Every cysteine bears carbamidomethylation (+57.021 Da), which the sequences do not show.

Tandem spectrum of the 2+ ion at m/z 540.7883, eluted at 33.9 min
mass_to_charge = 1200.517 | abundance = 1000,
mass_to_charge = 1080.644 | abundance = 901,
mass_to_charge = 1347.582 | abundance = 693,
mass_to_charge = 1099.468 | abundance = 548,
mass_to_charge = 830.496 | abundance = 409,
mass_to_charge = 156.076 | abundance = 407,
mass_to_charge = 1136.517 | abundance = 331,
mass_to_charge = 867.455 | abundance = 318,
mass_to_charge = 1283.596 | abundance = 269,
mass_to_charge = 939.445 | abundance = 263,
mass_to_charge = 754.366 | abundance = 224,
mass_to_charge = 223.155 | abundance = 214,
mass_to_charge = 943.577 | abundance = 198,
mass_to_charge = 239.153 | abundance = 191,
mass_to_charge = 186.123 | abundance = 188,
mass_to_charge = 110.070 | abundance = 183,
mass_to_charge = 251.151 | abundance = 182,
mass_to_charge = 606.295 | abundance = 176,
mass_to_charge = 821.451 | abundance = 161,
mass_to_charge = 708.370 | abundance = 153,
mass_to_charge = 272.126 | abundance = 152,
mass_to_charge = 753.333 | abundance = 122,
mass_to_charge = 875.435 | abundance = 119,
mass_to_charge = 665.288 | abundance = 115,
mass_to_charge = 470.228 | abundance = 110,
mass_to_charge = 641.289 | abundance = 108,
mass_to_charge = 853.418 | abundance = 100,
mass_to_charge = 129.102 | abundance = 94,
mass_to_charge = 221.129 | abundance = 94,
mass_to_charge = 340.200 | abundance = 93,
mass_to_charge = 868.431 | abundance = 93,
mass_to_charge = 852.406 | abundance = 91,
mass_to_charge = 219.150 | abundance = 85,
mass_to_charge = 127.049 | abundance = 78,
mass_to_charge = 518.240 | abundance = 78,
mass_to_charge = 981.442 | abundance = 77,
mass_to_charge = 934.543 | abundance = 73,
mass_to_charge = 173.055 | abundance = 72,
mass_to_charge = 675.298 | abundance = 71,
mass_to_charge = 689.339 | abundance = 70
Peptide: NVLLESSYR
Confidence: 0.90
Other candidates: none
PTMs: none; Calculated monoisotopic mass: 1079.5611 Da; Explained intensity: 9%; Cleavages seen: 3 of 8; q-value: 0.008; Neutral mass: 1079.562 Da; Order not shown by the fragments: N1-V2, E5-R9
Peak assignments:
y7: 867.455
y6: 754.366
a2: 186.123
y5: 641.289

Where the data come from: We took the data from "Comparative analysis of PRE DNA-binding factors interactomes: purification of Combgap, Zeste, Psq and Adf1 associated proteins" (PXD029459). The sample originates from Drosophila melanogaster. Sample details: strain: S2 cells; material: nuclear extract; extract: immunoprecipitation eluate. Proteolysis: trypsin. Acquired on Orbitrap Fusion Lumos.